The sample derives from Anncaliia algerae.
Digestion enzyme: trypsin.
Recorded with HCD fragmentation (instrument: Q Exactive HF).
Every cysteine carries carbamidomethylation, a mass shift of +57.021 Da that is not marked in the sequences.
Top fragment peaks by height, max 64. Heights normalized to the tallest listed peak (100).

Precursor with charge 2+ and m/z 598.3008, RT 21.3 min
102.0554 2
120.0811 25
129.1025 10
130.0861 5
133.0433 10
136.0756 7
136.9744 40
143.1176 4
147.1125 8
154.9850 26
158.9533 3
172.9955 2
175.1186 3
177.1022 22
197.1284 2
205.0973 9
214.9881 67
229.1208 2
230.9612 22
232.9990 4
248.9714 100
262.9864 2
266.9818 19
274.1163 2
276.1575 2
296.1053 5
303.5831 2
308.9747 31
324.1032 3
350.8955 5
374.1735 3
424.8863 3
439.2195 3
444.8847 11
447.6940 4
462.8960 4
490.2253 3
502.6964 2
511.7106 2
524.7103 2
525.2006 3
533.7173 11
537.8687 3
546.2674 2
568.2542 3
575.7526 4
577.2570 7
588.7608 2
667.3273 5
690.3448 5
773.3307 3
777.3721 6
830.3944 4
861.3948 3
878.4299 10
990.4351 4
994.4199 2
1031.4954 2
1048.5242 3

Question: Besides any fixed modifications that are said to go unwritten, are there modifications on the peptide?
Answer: No, none to report.

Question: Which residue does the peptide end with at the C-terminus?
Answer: It is lysine (K).

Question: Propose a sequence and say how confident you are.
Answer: FGITSISNNDK (near certain, 99%)

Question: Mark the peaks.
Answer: 120.0811: imm. F | 129.1025: y1-H2O | 130.0861: y1-NH3 | 147.1125: y1 | 177.1022: a2 | 205.0973: b2 | 490.2253: y4 | 577.2570: y5 | 690.3448: y6 | 777.3721: y7 | 861.3948: y8-NH3 | 1048.5242: y10

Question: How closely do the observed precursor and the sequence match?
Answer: Theory gives m/z 598.3013; the error is then -0.9 ppm.

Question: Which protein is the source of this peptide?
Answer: Uncharacterized protein (H312_01677, A0A059F1L9), residues 140 to 150.

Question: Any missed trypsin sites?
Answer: There are none.

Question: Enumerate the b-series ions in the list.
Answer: b2.